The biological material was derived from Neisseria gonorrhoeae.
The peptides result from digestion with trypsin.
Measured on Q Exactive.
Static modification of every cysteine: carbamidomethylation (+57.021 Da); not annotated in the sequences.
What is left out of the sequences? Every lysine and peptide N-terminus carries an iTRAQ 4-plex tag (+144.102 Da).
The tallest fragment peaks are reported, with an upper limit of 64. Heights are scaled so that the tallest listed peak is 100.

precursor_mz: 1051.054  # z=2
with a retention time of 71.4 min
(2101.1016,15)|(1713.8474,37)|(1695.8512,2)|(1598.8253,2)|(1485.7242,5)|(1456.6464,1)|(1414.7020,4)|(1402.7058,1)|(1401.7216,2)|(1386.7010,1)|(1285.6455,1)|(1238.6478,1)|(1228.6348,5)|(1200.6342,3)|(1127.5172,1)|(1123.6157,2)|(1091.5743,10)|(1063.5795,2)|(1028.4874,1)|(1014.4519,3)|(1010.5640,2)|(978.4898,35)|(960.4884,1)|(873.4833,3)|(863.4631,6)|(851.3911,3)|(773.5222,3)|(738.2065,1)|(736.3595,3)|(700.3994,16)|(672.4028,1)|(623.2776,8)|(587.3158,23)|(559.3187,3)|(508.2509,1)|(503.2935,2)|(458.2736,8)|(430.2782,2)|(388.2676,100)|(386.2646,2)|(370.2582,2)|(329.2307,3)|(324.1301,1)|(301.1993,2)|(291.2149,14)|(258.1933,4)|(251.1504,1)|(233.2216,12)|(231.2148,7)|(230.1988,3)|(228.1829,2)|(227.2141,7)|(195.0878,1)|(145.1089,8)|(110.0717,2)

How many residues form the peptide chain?
Number of residues: 16.

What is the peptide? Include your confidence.
IAEELYDLHGEAIDPK
Certainty: confident

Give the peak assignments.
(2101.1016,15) precursor|(1713.8474,37) b14|(1695.8512,2) unknown|(1598.8253,2) b13|(1485.7242,5) b12|(1456.6464,1) unknown|(1414.7020,4) b11|(1402.7058,1) unknown|(1401.7216,2) y11|(1386.7010,1) a11|(1285.6455,1) b10|(1238.6478,1) y10|(1228.6348,5) b9|(1200.6342,3) a9|(1127.5172,1) unknown|(1123.6157,2) y9|(1091.5743,10) b8|(1063.5795,2) a8|(1028.4874,1) unknown|(1014.4519,3) unknown|(1010.5640,2) unknown|(978.4898,35) b7|(960.4884,1) b7-H2O|(873.4833,3) y7|(863.4631,6) b6|(851.3911,3) unknown|(773.5222,3) unknown|(738.2065,1) unknown|(736.3595,3) unknown|(700.3994,16) b5|(672.4028,1) a5|(623.2776,8) unknown|(587.3158,23) b4|(559.3187,3) a4|(508.2509,1) unknown|(503.2935,2) y3|(458.2736,8) b3|(430.2782,2) a3|(388.2676,100) y2|(386.2646,2) unknown|(370.2582,2) y2-H2O|(329.2307,3) b2|(324.1301,1) HGE internal|(301.1993,2) unknown|(291.2149,14) y1|(258.1933,4) b1|(251.1504,1) LH internal|(233.2216,12) unknown|(231.2148,7) unknown|(230.1988,3) a1|(228.1829,2) unknown|(227.2141,7) unknown|(195.0878,1) HG internal|(145.1089,8) intact tag|(110.0717,2) imm. H

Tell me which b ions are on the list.
b1, b2, b3, b4, b5, b6, b7, b8, b9, b10, b11, b12, b13 and b14.

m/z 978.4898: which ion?
The peak at m/z 978.4898 is assigned to b7, which represents the first 7 residues (IAEELYD), charge 1+.

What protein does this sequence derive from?
Fe-S cluster assembly protein IscX (iscX, A0A1D3I572), residues 9 to 24; the same sequence is also encoded elsewhere (other genes: 1).